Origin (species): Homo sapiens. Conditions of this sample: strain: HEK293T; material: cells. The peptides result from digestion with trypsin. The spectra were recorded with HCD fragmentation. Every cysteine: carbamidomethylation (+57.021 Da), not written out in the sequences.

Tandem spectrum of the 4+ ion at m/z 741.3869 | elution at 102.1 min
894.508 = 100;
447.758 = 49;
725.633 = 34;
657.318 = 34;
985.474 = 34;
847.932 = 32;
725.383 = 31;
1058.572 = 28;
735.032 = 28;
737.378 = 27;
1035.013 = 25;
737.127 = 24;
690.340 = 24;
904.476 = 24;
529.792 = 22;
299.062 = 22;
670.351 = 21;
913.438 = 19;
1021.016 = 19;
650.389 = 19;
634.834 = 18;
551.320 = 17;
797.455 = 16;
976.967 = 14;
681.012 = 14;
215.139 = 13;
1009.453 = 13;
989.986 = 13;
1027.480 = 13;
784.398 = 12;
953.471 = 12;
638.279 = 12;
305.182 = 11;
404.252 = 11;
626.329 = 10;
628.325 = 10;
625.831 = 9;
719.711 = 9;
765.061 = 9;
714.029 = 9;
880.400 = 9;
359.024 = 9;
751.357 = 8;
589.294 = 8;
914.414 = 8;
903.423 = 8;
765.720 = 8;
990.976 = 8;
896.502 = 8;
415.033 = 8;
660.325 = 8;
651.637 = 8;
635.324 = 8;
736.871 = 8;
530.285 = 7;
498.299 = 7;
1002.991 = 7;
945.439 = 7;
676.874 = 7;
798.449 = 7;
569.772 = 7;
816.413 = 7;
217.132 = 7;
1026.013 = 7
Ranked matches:
1. VRIEGDNENKLPREDGM(ox)VPFVFVGTK, probability 99%
Modifications: oxidation on M17
Formula: C130H208N36O41S
Calculated mass: 2961.5018 Da
Precursor error: +5.6 ppm
Explained intensity: 63%
Bonds covered: 15 of 25
Protein match: RNA-binding protein FXR1 (FXR1, P51114)
Protein positions: 316-341
Precursor neutral mass: 2961.518 Da
Fragment assignments:
  305.182 y3
  404.252 y4
  551.320 y5
  650.389 y6
  797.455 y7
  894.508 y8
  447.758 y8++
  847.932 y15++
  904.476 y16++
  765.061 y20+++
  498.299 b4
  670.351 b6
  784.398 b7
  913.438 b8
  1027.480 b9
  634.834 b11++
  589.294 b15+++
  985.474 b17++
  657.318 b17+++
  1035.013 b18++
  690.340 b18+++
  625.831 b11-H2O++
  976.967 b17-NH3++
  1026.013 b18-H2O++
  725.383 parent-CH4SO++++
  737.127 parent-NH3++++
  626.329 b11-H2O++ iso1
  725.633 parent-CH4SO++++ iso1
  737.378 parent-NH3++++ iso1